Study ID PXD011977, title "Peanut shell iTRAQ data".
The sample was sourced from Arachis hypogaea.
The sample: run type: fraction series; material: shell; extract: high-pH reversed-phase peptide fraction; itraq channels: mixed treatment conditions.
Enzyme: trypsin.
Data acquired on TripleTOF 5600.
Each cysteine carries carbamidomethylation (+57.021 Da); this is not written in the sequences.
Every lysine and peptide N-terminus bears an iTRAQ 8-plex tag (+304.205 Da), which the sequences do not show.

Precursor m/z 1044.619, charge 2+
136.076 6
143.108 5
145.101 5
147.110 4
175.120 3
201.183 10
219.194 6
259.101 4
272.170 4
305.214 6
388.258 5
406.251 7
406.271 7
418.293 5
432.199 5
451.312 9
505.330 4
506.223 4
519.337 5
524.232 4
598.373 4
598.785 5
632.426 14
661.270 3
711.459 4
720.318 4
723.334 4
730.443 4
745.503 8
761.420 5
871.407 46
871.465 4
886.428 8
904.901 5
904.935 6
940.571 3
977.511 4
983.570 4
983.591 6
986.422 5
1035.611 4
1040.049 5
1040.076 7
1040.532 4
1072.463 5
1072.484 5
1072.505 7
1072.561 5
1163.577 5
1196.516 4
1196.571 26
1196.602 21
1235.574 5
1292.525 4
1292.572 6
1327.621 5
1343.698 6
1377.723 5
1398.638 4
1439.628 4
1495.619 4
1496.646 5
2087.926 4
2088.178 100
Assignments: 451.312: y1 +K, 598.373: y2 +F, 711.459: y3 +I, 1072.561: y6 +DMD, 1343.698: y9 +GVD, 406.251: b1 +T, 519.337: b2 +I, 632.426: b3 +L, 745.503: b4 +L, 1377.723: b10, 1035.611: precursor-H2O++, 2088.178: precursor
Assignment: TILLGVDDMDIFK
Match probability: 90%
Other contenders: n/a
Chemical formula: C81[13C]14H158N20[15N]2O27S
Bond coverage: 8 of 12
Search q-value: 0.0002
Precursor neutral mass: 2087.223 Da